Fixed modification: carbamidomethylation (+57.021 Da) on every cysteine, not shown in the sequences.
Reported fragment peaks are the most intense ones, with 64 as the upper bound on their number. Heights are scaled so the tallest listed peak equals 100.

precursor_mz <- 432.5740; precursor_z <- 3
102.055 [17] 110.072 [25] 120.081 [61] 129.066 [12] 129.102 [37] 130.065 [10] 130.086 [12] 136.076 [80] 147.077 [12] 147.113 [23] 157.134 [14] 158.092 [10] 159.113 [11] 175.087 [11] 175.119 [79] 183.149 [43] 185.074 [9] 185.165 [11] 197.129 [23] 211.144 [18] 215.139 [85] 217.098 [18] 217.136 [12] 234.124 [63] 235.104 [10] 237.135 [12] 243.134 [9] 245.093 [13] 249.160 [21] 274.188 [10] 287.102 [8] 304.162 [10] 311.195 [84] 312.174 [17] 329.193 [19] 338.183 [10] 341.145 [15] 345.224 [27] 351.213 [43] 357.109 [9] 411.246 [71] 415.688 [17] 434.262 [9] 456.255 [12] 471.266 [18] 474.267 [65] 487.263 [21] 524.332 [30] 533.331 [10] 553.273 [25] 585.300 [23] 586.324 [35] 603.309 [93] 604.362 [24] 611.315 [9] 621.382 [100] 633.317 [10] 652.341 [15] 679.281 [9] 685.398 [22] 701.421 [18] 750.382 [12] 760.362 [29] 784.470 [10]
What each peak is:
175.119,y1
329.193,y3
487.263,y5
586.324,y6
685.398,y7
784.470,y8
611.315,b6
158.092,y1-17
147.077,a2
110.072,imm(H)
Likeliest peptide: SSTVHVVVGTPGR [strong]
Modified residues: none | Elemental formula: C55H94N18O18 | Error: +0.6 ppm | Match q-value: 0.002 | Precursor neutral mass: 1294.700 Da | Order not fixed by the main ion series: S1-H5, G9-T10, P11-G12

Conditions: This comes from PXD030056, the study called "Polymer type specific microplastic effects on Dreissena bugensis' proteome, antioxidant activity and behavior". The sample is from Dreissena rostriformis bugensis. The digestion used trypsin. The mass spectrometer was Q Exactive HF-X.